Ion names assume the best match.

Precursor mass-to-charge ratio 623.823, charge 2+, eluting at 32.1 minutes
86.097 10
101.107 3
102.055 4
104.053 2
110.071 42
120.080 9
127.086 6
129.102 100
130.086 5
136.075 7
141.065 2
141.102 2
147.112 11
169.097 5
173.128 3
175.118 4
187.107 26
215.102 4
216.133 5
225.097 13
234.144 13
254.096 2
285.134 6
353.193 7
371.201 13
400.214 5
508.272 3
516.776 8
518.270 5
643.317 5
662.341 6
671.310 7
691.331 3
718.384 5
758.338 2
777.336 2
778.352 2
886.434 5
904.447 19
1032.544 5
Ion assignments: 86.097 (imm(L/I)), 101.107 (imm(K)), 102.055 (imm(E)), 110.071 (imm(H)), 120.080 (imm(F)), 129.102 (y1-H2O), 130.086 (y1-NH3), 147.112 (y1), 187.107 (a2), 215.102 (b2), 216.133 (y2-H2O), 225.097 (internal HS), 234.144 (y2), 285.134 (internal FH), 353.193 (y3-H2O), 371.201 (y3), 400.214 (b4), 516.776 (y9^2), 518.270 (y4), 718.384 (y6), 886.434 (y8-H2O), 904.447 (y8), 1032.544 (y9)
Best match: DVKGESLFHSK
Assignment confidence: high
Mods: none
Molecular formula: C55H87N15O18
Bonds covered: 8 of 10
Source protein: Epithelial cell adhesion molecule (EPCAM, P16422)
Species: Homo sapiens
Neutral mass: 1245.631 Da
Residues the ladder does not order: D1-V2, S6-L7

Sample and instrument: The sample material stems from Homo sapiens. The peptides result from digestion with trypsin. For these spectra the fragmentation method was HCD.